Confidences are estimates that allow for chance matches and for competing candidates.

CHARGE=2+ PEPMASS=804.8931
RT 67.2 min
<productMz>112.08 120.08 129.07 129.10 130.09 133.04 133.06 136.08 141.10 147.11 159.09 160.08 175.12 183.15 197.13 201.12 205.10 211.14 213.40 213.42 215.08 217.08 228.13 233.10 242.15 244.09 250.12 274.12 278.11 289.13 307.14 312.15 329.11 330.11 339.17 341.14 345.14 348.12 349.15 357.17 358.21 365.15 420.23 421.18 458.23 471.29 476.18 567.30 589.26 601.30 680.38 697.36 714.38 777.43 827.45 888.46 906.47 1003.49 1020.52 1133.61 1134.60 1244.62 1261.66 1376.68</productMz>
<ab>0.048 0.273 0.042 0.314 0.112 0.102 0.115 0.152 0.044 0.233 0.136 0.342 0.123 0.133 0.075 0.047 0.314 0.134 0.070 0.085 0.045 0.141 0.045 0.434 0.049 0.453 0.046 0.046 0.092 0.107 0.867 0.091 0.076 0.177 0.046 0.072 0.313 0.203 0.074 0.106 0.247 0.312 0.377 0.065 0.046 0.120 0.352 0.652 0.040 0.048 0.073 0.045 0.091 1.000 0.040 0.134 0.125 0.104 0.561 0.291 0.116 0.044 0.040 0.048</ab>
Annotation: imm(F) 120.08, y1-H2O 129.10, y1-NH3 130.09, imm(C(cam)) 133.04, y1 147.11, int. PI-CO 183.15, a2 205.10, int. PI 211.14, b2-H2O 215.08, int. TD 217.08, int. IN 228.13, b2 233.10, int. QI 242.15, int. DQ 244.09, int. LC[+57.0215] 274.12, y2-H2O 289.13, y2 307.14, b3-H2O 330.11, int. NEP 341.14, int. TDQ 345.14, b3 348.12, int. DQI 357.17, int. PIF 358.21, y3 420.23, int. TDQI 458.23, int. PIFL 471.29, b4 476.18, y4 567.30, y5 680.38, y6 777.43, y7-H2O 888.46, y7 906.47, y8-NH3 1003.49, y8 1020.52, y9 1133.61, y10 1261.66, y11 1376.68
Possible identities:
* MTDQINEPIFLC[+57.0215]K [0.99]
Modified residues: carbamidomethylation on C12
Elemental formula: C70H113N17O22S2
Calculated mass: 1607.7688 Da
Precursor error: +1.8 ppm
Share of listed intensity explained: 78%
Backbone bonds with an ion: 11 of 12
Organism: Dreissena polymorpha
Measured neutral mass: 1607.772 Da
Order not fixed by the main ion series: M1-T2

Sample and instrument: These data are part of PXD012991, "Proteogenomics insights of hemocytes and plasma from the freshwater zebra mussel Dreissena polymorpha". The material is from Dreissena polymorpha. The digest was prepared with trypsin. Spectra were acquired on Q Exactive.